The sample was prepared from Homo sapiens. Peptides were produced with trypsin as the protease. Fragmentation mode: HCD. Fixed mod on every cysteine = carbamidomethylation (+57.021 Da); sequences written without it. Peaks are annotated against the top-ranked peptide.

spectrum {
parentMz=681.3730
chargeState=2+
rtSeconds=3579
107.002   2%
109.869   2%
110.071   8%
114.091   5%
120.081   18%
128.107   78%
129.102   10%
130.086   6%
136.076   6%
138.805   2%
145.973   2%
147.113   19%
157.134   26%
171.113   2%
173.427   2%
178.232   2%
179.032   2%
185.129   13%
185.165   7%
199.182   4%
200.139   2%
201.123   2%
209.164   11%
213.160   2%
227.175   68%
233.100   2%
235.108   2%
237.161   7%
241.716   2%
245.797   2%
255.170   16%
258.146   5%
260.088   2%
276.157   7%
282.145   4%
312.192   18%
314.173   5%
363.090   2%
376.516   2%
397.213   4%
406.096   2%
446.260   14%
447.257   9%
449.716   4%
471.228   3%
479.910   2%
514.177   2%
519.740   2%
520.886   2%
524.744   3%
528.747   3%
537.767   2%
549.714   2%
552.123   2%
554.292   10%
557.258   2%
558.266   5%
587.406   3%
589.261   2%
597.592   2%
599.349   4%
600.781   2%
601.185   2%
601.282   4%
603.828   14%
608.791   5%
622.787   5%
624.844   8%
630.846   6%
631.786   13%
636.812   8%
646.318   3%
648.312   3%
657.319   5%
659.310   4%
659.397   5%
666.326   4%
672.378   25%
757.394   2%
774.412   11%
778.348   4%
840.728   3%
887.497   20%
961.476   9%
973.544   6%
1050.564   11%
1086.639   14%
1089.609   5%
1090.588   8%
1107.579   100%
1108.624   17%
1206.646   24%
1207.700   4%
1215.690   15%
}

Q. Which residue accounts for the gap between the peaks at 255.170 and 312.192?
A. The gap is 57.022, which matches glycine (G), residue mass 57.021.

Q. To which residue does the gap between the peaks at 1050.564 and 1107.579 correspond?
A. The gap equals 57.015 and corresponds to glycine (G), which has a residue mass of 57.021.

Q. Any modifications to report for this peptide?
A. Yes, it has acetylation on the N-terminus.

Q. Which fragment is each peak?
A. 147.113 (y1+); 276.157 (y2+); 774.412 (y6+); 887.497 (y7+); 1050.564 (y8+); 1107.579 (y9+); 554.292 (y9++); 1206.646 (y10+); 603.828 (y10++); 255.170 (b2+); 312.192 (b3+); 129.102 (y1-H2O+); 130.086 (y1-NH3+); 258.146 (y2-H2O+); 237.161 (b2-H2O+); 128.107 (a1+); 227.175 (a2+); 136.076 (imm(Y))

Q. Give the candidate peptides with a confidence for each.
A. [Acetyl]-LVGYLDRNLEK
ID confidence: 99%

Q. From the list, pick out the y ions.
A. y1, y2, y6, y7, y8, y9 and y10.

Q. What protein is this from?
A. Prosaposin (PSAP, P07602), residues 415 to 425.

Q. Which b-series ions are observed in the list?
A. b2 and b3.